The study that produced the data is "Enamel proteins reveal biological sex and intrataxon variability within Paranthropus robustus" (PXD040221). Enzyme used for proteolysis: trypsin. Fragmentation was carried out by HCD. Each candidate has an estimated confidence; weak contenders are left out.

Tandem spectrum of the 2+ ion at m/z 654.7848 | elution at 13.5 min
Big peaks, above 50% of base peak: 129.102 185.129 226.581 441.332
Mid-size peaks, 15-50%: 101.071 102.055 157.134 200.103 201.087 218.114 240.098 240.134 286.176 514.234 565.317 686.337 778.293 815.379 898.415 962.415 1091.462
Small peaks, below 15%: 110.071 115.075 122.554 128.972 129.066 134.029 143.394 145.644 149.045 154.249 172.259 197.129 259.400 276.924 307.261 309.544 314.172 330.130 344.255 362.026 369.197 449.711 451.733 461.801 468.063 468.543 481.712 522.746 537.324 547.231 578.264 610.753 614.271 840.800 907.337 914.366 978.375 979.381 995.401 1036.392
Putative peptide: LAEKDEEM(+15.99)EQA (confidence 99%)
Elemental formula: C52H85N13O24S
Theoretical neutral mass: 1307.5551 Da
Error: -0.0 ppm
Intensity explained: 38%
Fragment annotation: 101.071 Q immonium; 102.055 E immonium; 157.134 a2; 185.129 b2; 200.103 y2-H2O; 201.087 y2-NH3; 218.114 y2; 286.176 a3; 314.172 b3; 330.130 y3-NH3; 481.712 b8++; 686.337 b6; 815.379 b7; 898.415 b8-CH4SO; 962.415 b8; 978.375 y8-NH3; 979.381 y8-NH3 iso1; 995.401 y8; 1091.462 b9